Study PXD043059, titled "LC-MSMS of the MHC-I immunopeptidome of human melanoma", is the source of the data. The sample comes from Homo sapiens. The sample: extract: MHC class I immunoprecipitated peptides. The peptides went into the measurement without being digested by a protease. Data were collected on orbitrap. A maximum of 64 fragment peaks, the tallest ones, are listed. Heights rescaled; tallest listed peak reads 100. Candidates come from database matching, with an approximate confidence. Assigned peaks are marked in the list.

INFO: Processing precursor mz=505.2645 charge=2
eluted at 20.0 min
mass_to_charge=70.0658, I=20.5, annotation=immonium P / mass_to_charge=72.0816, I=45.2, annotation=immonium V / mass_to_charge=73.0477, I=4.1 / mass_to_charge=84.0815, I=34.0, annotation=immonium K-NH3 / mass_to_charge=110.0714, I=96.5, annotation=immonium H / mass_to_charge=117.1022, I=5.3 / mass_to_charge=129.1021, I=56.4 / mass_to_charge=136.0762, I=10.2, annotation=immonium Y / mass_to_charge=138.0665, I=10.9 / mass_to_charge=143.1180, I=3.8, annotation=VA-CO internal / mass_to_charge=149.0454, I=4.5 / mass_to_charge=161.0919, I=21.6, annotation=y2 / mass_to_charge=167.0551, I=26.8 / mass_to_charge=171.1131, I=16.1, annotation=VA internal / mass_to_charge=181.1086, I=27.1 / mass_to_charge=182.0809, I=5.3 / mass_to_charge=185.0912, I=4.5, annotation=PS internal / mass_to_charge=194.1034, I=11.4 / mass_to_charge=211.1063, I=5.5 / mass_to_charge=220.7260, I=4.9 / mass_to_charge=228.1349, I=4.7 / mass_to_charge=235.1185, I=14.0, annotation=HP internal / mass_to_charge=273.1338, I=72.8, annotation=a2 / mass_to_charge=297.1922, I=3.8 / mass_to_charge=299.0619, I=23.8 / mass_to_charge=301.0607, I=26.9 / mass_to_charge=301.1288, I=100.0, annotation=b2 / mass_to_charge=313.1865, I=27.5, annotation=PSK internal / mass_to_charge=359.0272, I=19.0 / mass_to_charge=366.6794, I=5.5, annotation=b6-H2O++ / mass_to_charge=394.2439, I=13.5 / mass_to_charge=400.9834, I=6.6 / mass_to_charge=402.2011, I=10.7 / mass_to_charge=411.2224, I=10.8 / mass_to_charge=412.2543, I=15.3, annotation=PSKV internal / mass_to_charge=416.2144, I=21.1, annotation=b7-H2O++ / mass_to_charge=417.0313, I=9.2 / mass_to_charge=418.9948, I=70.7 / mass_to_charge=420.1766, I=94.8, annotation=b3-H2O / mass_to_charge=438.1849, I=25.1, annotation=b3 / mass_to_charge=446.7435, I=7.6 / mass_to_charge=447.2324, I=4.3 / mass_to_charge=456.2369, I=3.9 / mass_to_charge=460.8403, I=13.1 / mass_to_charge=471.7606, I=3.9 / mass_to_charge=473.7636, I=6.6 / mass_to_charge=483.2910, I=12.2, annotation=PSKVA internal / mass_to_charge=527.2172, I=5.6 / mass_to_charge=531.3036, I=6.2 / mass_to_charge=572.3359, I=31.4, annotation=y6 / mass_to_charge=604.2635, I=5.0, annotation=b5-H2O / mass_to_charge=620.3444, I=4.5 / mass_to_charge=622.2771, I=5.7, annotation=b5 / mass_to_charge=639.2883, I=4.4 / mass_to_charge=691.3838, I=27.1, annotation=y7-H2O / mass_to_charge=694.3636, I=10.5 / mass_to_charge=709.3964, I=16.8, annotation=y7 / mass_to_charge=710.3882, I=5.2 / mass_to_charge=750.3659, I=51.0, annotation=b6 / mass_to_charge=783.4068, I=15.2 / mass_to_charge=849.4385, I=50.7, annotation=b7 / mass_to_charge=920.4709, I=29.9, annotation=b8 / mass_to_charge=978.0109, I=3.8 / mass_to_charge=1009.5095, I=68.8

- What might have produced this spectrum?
  HYHPSKVAA
Estimated confidence: very strong
Could also be: -